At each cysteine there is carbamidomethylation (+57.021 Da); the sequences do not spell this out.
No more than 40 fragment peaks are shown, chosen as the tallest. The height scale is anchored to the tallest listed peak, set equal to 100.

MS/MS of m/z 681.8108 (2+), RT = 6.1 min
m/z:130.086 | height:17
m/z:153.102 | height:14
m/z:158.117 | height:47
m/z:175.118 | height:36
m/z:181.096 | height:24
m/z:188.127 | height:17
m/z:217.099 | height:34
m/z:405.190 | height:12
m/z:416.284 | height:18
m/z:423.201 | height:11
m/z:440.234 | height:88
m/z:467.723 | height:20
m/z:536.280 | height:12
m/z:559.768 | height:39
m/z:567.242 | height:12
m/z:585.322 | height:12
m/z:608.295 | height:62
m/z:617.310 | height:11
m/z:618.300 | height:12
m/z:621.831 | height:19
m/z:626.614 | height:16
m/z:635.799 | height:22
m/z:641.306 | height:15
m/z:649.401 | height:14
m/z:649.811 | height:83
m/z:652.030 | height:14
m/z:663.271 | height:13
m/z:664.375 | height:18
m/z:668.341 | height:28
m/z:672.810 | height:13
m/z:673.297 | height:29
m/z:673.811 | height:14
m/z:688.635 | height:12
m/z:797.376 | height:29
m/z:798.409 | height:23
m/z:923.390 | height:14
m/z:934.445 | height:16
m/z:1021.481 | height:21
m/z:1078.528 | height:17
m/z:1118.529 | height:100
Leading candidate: M[Oxidation]PPSHELDHQR
Est. probability: 0.99
Formula: C56H87N19O19S; Calculated monoisotopic mass: 1361.6146 Da; Mass error: -5.6 ppm; Source protein: Rho GTPase-activating protein 8 (ARHGAP8, P85298); Location: 43-53; Protein's organism: Homo sapiens; Precursor neutral mass: 1361.607 Da; Order taken from the database: H5-E6, L7-D8, H9-Q10
Fragment matches:
m/z:130.086 | height:17 | ion:?
m/z:153.102 | height:14 | ion:?
m/z:158.117 | height:47 | ion:?
m/z:175.118 | height:36 | ion:y1
m/z:181.096 | height:24 | ion:b2-CH4SO
m/z:188.127 | height:17 | ion:?
m/z:217.099 | height:34 | ion:a2
m/z:405.190 | height:12 | ion:?
m/z:416.284 | height:18 | ion:?
m/z:423.201 | height:11 | ion:?
m/z:440.234 | height:88 | ion:y3
m/z:467.723 | height:20 | ion:y7^2
m/z:536.280 | height:12 | ion:?
m/z:559.768 | height:39 | ion:y9^2
m/z:567.242 | height:12 | ion:?
m/z:585.322 | height:12 | ion:?
m/z:608.295 | height:62 | ion:y10^2
m/z:617.310 | height:11 | ion:?
m/z:618.300 | height:12 | ion:?
m/z:621.831 | height:19 | ion:?
m/z:626.614 | height:16 | ion:?
m/z:635.799 | height:22 | ion:?
m/z:641.306 | height:15 | ion:?
m/z:649.401 | height:14 | ion:?
m/z:649.811 | height:83 | ion:parent-CH4SO^2
m/z:652.030 | height:14 | ion:?
m/z:663.271 | height:13 | ion:?
m/z:664.375 | height:18 | ion:?
m/z:668.341 | height:28 | ion:y5
m/z:672.810 | height:13 | ion:parent-H2O^2
m/z:673.297 | height:29 | ion:parent-NH3^2
m/z:673.811 | height:14 | ion:?
m/z:688.635 | height:12 | ion:?
m/z:797.376 | height:29 | ion:?
m/z:798.409 | height:23 | ion:?
m/z:923.390 | height:14 | ion:b8
m/z:934.445 | height:16 | ion:y7
m/z:1021.481 | height:21 | ion:y8
m/z:1078.528 | height:17 | ion:?
m/z:1118.529 | height:100 | ion:y9

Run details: Organism of origin: Homo sapiens. Peptides were produced with trypsin as the protease. Precursor fragmentation: HCD.